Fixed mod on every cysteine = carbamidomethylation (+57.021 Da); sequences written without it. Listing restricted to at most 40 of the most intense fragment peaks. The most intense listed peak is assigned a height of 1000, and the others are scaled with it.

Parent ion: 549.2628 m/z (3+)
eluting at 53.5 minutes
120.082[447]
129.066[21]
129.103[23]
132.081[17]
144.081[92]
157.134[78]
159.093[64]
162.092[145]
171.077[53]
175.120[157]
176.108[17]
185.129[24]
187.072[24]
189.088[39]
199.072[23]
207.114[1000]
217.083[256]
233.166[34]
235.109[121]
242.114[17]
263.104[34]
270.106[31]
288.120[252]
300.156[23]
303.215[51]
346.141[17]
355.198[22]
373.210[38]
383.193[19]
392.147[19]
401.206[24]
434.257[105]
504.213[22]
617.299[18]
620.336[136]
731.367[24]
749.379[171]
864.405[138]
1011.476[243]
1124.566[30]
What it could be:
1) SFTDAIFDEWMKR - 0.99
Elemental formula: C75H108N18O22S
Calculated mass: 1644.7606 Da
Precursor error: +3.6 ppm
Explained intensity: 87%
Cleavages seen: 9 of 12
From protein: L-dopachrome tautomerase (DCT, P40126)
Organism: Homo sapiens
Measured neutral mass: 1644.767 Da
Order not fixed by the main ion series: S1-F2, T3-A5
Fragment annotation: 120.08 (F immonium); 157.13 (internal-AI-28); 159.09 (W immonium); 175.12 (y1); 185.13 (internal-AI); 187.07 (internal-DA); 189.09 (internal-TD-28); 199.07 (internal-TD-18); 207.11 (a2); 217.08 (internal-TD); 235.11 (b2); 263.10 (internal-FD); 288.12 (internal-TDA); 300.16 (internal-DAI); 303.22 (y2); 392.15 (internal-FDE); 401.21 (internal-TDAI); 434.26 (y3); 504.21 (b5-18); 617.30 (b6-18); 620.34 (y4); 731.37 (y5-18); 749.38 (y5); 864.41 (y6); 1011.48 (y7); 1124.57 (y8)

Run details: Organism: Homo sapiens. Precursor fragmentation: HCD.